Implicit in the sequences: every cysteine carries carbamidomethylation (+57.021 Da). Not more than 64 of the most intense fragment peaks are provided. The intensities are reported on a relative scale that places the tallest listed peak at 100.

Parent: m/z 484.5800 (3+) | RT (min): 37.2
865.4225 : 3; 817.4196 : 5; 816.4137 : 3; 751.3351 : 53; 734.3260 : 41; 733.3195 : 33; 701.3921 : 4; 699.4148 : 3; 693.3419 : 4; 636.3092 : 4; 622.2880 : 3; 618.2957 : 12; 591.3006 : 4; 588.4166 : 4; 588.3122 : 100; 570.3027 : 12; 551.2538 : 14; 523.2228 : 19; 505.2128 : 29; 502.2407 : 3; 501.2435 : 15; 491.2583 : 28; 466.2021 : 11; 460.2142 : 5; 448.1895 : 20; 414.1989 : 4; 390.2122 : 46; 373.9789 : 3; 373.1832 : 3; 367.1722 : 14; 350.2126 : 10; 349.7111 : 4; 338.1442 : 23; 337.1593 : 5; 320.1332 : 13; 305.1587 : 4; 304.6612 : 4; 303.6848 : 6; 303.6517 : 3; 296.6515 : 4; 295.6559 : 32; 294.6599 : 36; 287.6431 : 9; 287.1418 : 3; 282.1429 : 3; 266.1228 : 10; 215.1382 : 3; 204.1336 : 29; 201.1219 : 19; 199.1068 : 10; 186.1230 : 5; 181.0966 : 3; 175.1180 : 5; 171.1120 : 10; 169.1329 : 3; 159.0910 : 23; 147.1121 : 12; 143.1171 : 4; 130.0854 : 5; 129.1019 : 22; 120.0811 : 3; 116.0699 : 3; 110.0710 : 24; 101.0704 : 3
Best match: EAHQGIDLPTWGK
Estimated confidence: 0.99
Modifications: none
Calculated monoisotopic mass: 1450.7205 Da
Intensity explained: 72%
Backbone bonds with an ion: 10 of 12
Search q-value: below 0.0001
Stretches of unproven order: E1-H3
Peaks accounted for:
865.4225 : 3 "n/a"; 817.4196 : 5 "n/a"; 816.4137 : 3 "y(7)+"; 751.3351 : 53 "b(7)+"; 734.3260 : 41 "n/a"; 733.3195 : 33 "b(7)-H2O+"; 701.3921 : 4 "y(6)+"; 699.4148 : 3 "n/a"; 693.3419 : 4 "n/a"; 636.3092 : 4 "b(6)+"; 622.2880 : 3 "n/a"; 618.2957 : 12 "b(6)-H2O+"; 591.3006 : 4 "n/a"; 588.4166 : 4 "n/a"; 588.3122 : 100 "y(5)+"; 570.3027 : 12 "y(5)-H2O+"; 551.2538 : 14 "n/a"; 523.2228 : 19 "b(5)+"; 505.2128 : 29 "b(5)-H2O+"; 502.2407 : 3 "n/a"; 501.2435 : 15 "n/a"; 491.2583 : 28 "y(4)+"; 466.2021 : 11 "b(4)+"; 460.2142 : 5 "n/a"; 448.1895 : 20 "b(4)-H2O+"; 414.1989 : 4 "QGID internal"; 390.2122 : 46 "y(3)+"; 373.9789 : 3 "n/a"; 373.1832 : 3 "y(3)-NH3+"; 367.1722 : 14 "n/a"; 350.2126 : 10 "n/a"; 349.7111 : 4 "n/a"; 338.1442 : 23 "b(3)+"; 337.1593 : 5 "AHQ internal"; 320.1332 : 13 "b(3)-H2O+"; 305.1587 : 4 "n/a"; 304.6612 : 4 "n/a"; 303.6848 : 6 "n/a"; 303.6517 : 3 "n/a"; 296.6515 : 4 "n/a"; 295.6559 : 32 "n/a"; 294.6599 : 36 "y(5)++"; 287.6431 : 9 "n/a"; 287.1418 : 3 "n/a"; 282.1429 : 3 "n/a"; 266.1228 : 10 "HQ internal"; 215.1382 : 3 "n/a"; 204.1336 : 29 "y(2)+"; 201.1219 : 19 "n/a"; 199.1068 : 10 "PT internal"; 186.1230 : 5 "y(2)-H2O+"; 181.0966 : 3 "PT-H2O internal"; 175.1180 : 5 "n/a"; 171.1120 : 10 "GI internal"; 169.1329 : 3 "n/a"; 159.0910 : 23 "Imm-W"; 147.1121 : 12 "y(1)+"; 143.1171 : 4 "GI-CO internal"; 130.0854 : 5 "y(1)-NH3+"; 129.1019 : 22 "y(1)-H2O+"; 120.0811 : 3 "n/a"; 116.0699 : 3 "n/a"; 110.0710 : 24 "Imm-H"; 101.0704 : 3 "Imm-Q"

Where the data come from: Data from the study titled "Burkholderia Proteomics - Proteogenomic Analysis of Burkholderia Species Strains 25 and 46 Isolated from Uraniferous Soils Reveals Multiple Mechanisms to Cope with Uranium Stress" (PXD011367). In terms of species, the sample is from Burkholderia sp. H5.7(2011). Protease for the digest: trypsin. Spectra from Q Exactive.